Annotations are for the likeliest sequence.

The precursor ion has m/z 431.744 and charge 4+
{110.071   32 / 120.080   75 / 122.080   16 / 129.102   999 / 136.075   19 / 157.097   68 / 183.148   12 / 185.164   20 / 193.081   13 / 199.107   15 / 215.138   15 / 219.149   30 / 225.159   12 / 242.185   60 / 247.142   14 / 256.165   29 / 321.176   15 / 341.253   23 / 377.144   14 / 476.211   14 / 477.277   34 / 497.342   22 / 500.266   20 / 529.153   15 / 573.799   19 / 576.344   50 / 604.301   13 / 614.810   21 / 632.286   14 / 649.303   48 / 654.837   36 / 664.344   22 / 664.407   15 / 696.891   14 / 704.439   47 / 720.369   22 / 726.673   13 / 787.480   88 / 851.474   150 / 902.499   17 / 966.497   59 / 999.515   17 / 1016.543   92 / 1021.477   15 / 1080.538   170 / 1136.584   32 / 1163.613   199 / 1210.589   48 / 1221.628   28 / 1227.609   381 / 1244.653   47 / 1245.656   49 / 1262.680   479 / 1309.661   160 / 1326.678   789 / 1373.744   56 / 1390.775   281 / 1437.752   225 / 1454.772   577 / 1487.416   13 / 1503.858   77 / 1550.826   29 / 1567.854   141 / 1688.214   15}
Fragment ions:
120.080 → imm. F
129.102 → a2
157.097 → b2
193.081 → y2
219.149 → int VF-CO
242.185 → a3
247.142 → int VF
321.176 → y3
341.253 → int VIK
377.144 → int FND
476.211 → int VFND
477.277 → y4
497.342 → b5
576.344 → y5
654.837 → y11-H2O^2
704.439 → y6
787.480 → y7-CH4SO
851.474 → y7
902.499 → y8-CH4SO
966.497 → y8
1016.543 → y9-CH4SO
1080.538 → y9
1163.613 → y10-CH4SO
1210.589 → y10-NH3
1227.609 → y10
1262.680 → y11-CH4SO
1309.661 → y11-NH3
1326.678 → y11
1390.775 → y12-CH4SO
1437.752 → y12-NH3
1454.772 → y12
1503.858 → y13-CH4SO
1550.826 → y13-NH3
1567.854 → y13
Match: GVIKVFNDM[+15.9949]KVRKSS - almost certain
Chemical formula: C75H130N22O22S; Monoisotopic mass: 1722.9451 Da; Share of listed intensity explained: 89%; Bonds covered: 12 of 14; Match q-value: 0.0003; From protein: Cofilin-1 (CFL1, Q5E9F7); Residues: 10-24; Observed mass: 1722.947 Da; Order not fixed by the main ion series: G1-V2

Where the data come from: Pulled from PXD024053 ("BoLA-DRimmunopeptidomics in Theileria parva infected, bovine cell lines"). Sample organism: Bos taurus. The peptides were not produced by a protease digestion step.